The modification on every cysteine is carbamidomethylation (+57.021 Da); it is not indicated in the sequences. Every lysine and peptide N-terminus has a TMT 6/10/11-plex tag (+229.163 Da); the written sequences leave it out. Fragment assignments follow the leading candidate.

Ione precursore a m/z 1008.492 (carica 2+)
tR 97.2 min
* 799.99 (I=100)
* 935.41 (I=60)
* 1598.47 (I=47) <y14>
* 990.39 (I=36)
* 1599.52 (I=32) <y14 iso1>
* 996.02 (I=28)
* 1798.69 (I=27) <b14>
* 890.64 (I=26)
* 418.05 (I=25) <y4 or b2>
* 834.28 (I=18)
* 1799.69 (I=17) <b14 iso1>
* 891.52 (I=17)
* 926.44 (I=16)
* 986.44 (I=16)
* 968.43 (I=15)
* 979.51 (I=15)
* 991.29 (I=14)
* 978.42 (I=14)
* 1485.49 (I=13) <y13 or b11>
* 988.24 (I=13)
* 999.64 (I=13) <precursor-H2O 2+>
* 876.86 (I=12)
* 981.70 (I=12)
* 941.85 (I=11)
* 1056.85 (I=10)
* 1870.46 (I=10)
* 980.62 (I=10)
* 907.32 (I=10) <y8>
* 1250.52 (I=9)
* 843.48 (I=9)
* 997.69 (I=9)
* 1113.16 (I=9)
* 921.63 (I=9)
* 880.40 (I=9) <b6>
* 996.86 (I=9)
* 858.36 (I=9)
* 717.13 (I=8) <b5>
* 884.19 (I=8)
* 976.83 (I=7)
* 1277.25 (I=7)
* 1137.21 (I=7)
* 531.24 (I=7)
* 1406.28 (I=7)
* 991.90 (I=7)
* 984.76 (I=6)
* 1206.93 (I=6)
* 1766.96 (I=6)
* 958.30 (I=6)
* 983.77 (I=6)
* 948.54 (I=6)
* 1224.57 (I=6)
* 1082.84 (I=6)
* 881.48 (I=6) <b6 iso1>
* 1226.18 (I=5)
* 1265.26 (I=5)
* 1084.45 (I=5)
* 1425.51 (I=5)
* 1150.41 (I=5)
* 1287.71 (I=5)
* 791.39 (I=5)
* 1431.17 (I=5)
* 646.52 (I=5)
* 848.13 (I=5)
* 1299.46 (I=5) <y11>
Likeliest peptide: TSIDAYDNFDNISLAQ
Match confidence: confident
Modifications: only the fixed ones
Protein match: Clathrin heavy chain 1 (CLTC, Q00610)
Residues: 1482-1497
Species: Homo sapiens
Termini: one end was not made by the enzyme
Order not fixed by the main ion series: T1-S2, I3-A5, D7-N8, F9-L14, A15-Q16

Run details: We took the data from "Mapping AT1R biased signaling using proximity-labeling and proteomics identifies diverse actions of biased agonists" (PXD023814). The sample comes from Homo sapiens. Conditions of this sample: material: cells (streptavidin-enriched proximity-labeled proteins); genotype: doxycycline-inducible AT1R-APEX overexpression; extract: biotin-streptavidin enrichment; method: TMT multiplexed labeling, Orbitrap. Proteins were subjected to digestion with trypsin. MS/MS fragmentation: CID. Fragments were measured at unit resolution, so match them within 0.5 m/z.